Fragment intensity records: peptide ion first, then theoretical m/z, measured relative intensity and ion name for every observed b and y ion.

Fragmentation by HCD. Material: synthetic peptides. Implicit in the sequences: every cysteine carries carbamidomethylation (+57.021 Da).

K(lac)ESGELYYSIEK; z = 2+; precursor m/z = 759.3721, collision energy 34
1188.578 ... 100 [y(10)]
330.166 ... 74 [b(2)]
476.271 ... 59 [y(4)]
639.335 ... 44 [y(5)]
276.155 ... 36 [y(2)]
147.113 ... 35 [y(1)]
417.198 ... 32 [b(3)]
802.398 ... 30 [y(6)]
1101.546 ... 26 [y(9)]
915.482 ... 25 [y(7)]
1317.621 ... 24 [y(11)]
389.239 ... 16 [y(3)]

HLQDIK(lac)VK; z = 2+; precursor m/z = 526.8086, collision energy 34
251.150 ... 100 [b(2)]
802.467 ... 82 [y(6)]
915.551 ... 65 [y(7)]
807.436 ... 41 [b(6)]
607.320 ... 36 [b(5)]
559.381 ... 32 [y(4)]
147.113 ... 32 [y(1)]
446.297 ... 32 [y(3)]
494.236 ... 31 [b(4)]
246.181 ... 23 [y(2)]
674.408 ... 21 [y(5)]
906.504 ... 13 [b(7)]
379.209 ... 6 [b(3)]
404.222 ... 5 [b(6)++]
458.279 ... 1 [y(7)++]
304.164 ... 1 [b(5)++]

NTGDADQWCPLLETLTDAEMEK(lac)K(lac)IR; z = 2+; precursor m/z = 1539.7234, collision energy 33
1148.598 ... 100 [y(8)]
1364.673 ... 60 [y(10)]
1707.847 ... 52 [y(13)]
175.119 ... 49 [y(1)]
1263.625 ... 47 [y(9)]
1477.757 ... 46 [y(11)]
1578.804 ... 42 [y(12)]
688.435 ... 32 [y(4)]

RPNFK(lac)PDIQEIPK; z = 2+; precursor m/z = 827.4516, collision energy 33
244.166 ... 100 [y(2)]
1297.654 ... 64 [b(10)]
927.468 ... 35 [b(7)]
1410.738 ... 32 [b(11)]
715.389 ... 26 [b(5)]
147.113 ... 22 [y(1)]
1040.552 ... 20 [b(8)]
649.330 ... 11 [b(10)++]
515.273 ... 10 [b(4)]
1168.611 ... 8 [b(9)]
520.780 ... 8 [b(8)++]
357.250 ... 7 [y(3)]
584.809 ... 7 [b(9)++]
464.238 ... 5 [b(7)++]
486.292 ... 4 [y(4)]
254.161 ... 2 [b(2)]
939.515 ... 2 [y(8)]

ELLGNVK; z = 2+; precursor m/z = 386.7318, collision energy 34
417.246 ... 100 [y(4)]
530.330 ... 71 [y(5)]
243.134 ... 18 [b(2)]
643.414 ... 6 [y(6)]
147.113 ... 4 [y(1)]
265.668 ... 3 [y(5)++]
246.181 ... 1 [y(2)]
356.218 ... 1 [b(3)]

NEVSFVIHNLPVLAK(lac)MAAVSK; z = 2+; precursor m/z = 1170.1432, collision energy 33
244.093 ... 100 [b(2)]
1550.872 ... 79 [y(14)]
1153.600 ... 71 [b(10)]
1186.686 ... 55 [y(11)]
234.145 ... 54 [y(2)]
343.161 ... 51 [b(3)]
1040.516 ... 41 [b(9)]
1533.842 ... 38 [b(14)]
147.113 ... 36 [y(1)]
1462.805 ... 33 [b(13)]
404.250 ... 33 [y(4)]
430.193 ... 32 [b(4)]
1349.721 ... 28 [b(12)]
333.213 ... 27 [y(3)]
475.287 ... 25 [y(5)]
676.330 ... 25 [b(6)]
806.444 ... 21 [y(7)]
877.481 ... 18 [y(8)]
625.830 ... 15 [b(11)++]

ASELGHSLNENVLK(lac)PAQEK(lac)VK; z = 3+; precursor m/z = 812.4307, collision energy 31
871.488 ... 100 [y(7)]
795.400 ... 24 [b(8)]
626.302 ... 22 [b(12)++]
1364.680 ... 21 [b(13)]
1184.688 ... 18 [y(9)]
576.768 ... 18 [b(11)++]
436.248 ... 15 [y(7)++]
147.113 ... 14 [y(1)]
1251.596 ... 14 [b(12)]
1071.604 ... 12 [y(8)]
1152.528 ... 12 [b(11)]
536.306 ... 12 [y(8)++]
703.398 ... 10 [y(5)]
1038.485 ... 7 [b(10)]
909.442 ... 6 [b(9)]
595.283 ... 5 [b(6)]
446.297 ... 4 [y(3)]
774.436 ... 4 [y(6)]
877.488 ... 3 [y(14)++]
455.225 ... 3 [b(9)++]
401.203 ... 2 [b(4)]
288.119 ... 2 [b(3)]
246.181 ... 2 [y(2)]
682.315 ... 2 [b(7)]
458.225 ... 1 [b(5)]
519.746 ... 1 [b(10)++]
989.534 ... 1 [y(16)++]
1397.800 ... 1 [y(11)]

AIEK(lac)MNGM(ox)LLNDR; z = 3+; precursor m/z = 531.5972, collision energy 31
175.119 ... 100 [y(1)]
517.273 ... 88 [y(4)]
404.189 ... 79 [y(3)]
630.357 ... 42 [y(5)]
185.128 ... 39 [b(2)]
834.414 ... 38 [y(7)]
645.328 ... 31 [b(5)]
474.732 ... 14 [y(8)++]
816.392 ... 14 [b(7)]
290.146 ... 13 [y(2)]
380.189 ... 10 [b(6)++]
948.457 ... 8 [y(8)]
963.427 ... 8 [b(8)]
417.711 ... 5 [y(7)++]
759.371 ... 5 [b(6)]
1079.497 ... 4 [y(9)]
482.217 ... 4 [b(8)++]
408.700 ... 4 [b(7)++]
314.171 ... 3 [b(3)]
595.301 ... 2 [b(10)++]